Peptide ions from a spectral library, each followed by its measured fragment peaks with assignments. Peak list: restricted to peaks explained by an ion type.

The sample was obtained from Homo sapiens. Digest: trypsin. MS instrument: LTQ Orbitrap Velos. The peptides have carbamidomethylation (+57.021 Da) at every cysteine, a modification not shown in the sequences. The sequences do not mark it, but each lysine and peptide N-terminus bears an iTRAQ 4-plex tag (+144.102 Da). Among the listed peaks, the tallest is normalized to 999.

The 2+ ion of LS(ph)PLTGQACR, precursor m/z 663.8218
112.087 49 imm(R-NH3)
133.043 63 imm(C(cam))
145.108 449 whole tag
158.093 129 y1-NH3+
175.119 400 y1+
183.149 83 internal-PL-CO
186.087 63 internal-GQ
211.144 64 internal-PL
230.199 129 a1+
232.075 85 internal-AC
257.124 43 internal-GQA
258.194 142 b1+
269.125 30 internal-TGQ-H2O
287.135 91 internal-TGQ
312.192 42 internal-PLT
318.124 220 y2-NH3+
327.216 999 b2-H3PO4+
335.150 69 y2+
358.173 65 internal-TGQA
389.161 136 y3-NH3+
397.198 39 a2+
406.187 78 y3+
424.268 203 b3-H3PO4+
497.273 52 internal-PLTGQ
517.217 36 y4-NH3+
534.244 42 y4+
537.352 94 b4-H3PO4+
574.241 58 y5-NH3+
591.268 259 y5+
614.834 172 precursor-H3PO4++
638.399 33 b5-H3PO4+
675.291 51 y6-NH3+
692.316 294 y6+
695.424 37 b6-H3PO4+
805.396 108 y7+
823.483 60 b7-H3PO4+
884.435 41 y8-H2O+
885.429 69 y8-NH3+
902.453 511 y8+
971.473 103 y9-H3PO4+
Match confidence: 0.99

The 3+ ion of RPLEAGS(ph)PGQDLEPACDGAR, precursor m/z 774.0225
141.102 21 internal-PA-CO
145.108 22 whole tag
169.097 22 internal-PA
175.119 73 y1+
244.093 32 internal-QD
283.141 41 internal-PGQ
301.212 59 b1+
303.178 312 y3+
320.699 21 b4++
373.666 194 y7++
398.167 77 internal-PGQD
418.204 44 y4+
419.240 189 b7-H3PO4++
444.153 20 internal-PACD
467.765 115 b8-H3PO4++
496.278 82 b9-H3PO4++
511.350 30 b3+
560.307 180 b10-H3PO4++
578.234 110 y5+
617.819 788 b11-H3PO4++
640.390 124 b4+
649.273 145 y6+
666.808 96 b11++
674.362 67 b12-H3PO4++
683.433 21 a5+
711.430 67 b5+
729.297 30 y7-NH3+
738.882 77 b13-H3PO4++
746.326 999 y7+
768.451 52 b6+
837.472 330 b7-H3PO4+
857.355 48 y8-H2O+
875.367 158 y8+
988.453 65 y9+
991.545 30 b9-H3PO4+
1103.480 25 y10+
1234.637 34 b11-H3PO4+
Match confidence: 0.99

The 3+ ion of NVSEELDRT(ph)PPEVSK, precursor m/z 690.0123
145.108 94 whole tag
231.157 35 a1+
259.152 232 b1+
291.215 153 y1+
330.226 38 a2+
358.221 87 b2+
378.247 160 y2+
400.736 93 y6++
427.243 39 b3-H2O+
477.316 141 y3+
520.305 170 y8-H3PO4++
544.279 91 b8++
569.298 41 y8++
574.297 72 b4+
585.798 999 b9-H3PO4++
606.361 49 y4+
657.354 930 precursor-H3PO4+++
698.882 65 y11-H3PO4++
703.413 165 y5+
763.404 40 y12-H3PO4++
782.452 34 y6-H2O+
800.464 739 y6+
806.919 155 y13-H3PO4++
816.425 53 b6+
856.453 87 y14-H3PO4++
931.451 78 b7+
1170.587 47 b9-H3PO4+
Match confidence: 0.99

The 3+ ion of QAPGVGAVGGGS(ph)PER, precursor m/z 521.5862
145.108 45 whole tag
157.097 29 internal-GV
158.092 16 y1-NH3+
175.119 150 y1+
235.621 43 y4-H3PO4++
264.133 67 y5-H3PO4++
273.168 99 b1+
292.643 33 y6-H3PO4++
321.154 35 y7-H3PO4++
344.205 208 b2+
382.208 28 internal-PGVGA
383.206 14 y3-H2O+
384.187 22 y3-NH3+
401.214 255 y3+
470.236 34 y4-H3PO4+
481.281 63 internal-PGVGAV
498.279 382 b4+
527.256 101 y5-H3PO4+
569.353 83 a5+
584.279 234 y6-H3PO4+
597.348 173 b5+
637.345 14 b6-NH3+
641.301 999 y7-H3PO4+
654.369 796 b6+
682.256 69 y6+
697.412 79 a7+
725.406 504 b7+
739.277 268 y7+
838.342 17 y8+
868.428 15 y10-H3PO4+
Match confidence: 0.99

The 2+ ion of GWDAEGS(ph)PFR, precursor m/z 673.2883
112.087 102 imm(R-NH3)
120.081 62 imm(F)
145.108 262 whole tag
157.108 54 y1-H2O+
158.093 163 y1-NH3+
159.092 108 imm(W)
174.135 392 a1+
175.119 881 y1+
183.076 44 internal-AE-H2O
201.087 124 internal-AE
202.131 575 b1+
217.133 124 internal-PF-CO
245.129 74 internal-PF
305.161 112 y2-NH3+
322.187 59 y2+
360.215 199 a2+
388.210 176 b2+
401.230 46 y3-H2O+
402.214 187 y3-NH3+
419.240 593 y3+
488.260 51 y4-H3PO4+
503.237 999 b3+
545.283 439 y5-H3PO4+
574.275 258 b4+
624.300 73 precursor-H3PO4++
703.318 198 b5+
745.363 463 y7-H3PO4+
829.356 91 b7-H3PO4+
860.388 159 y8-H3PO4+
Match confidence: 0.99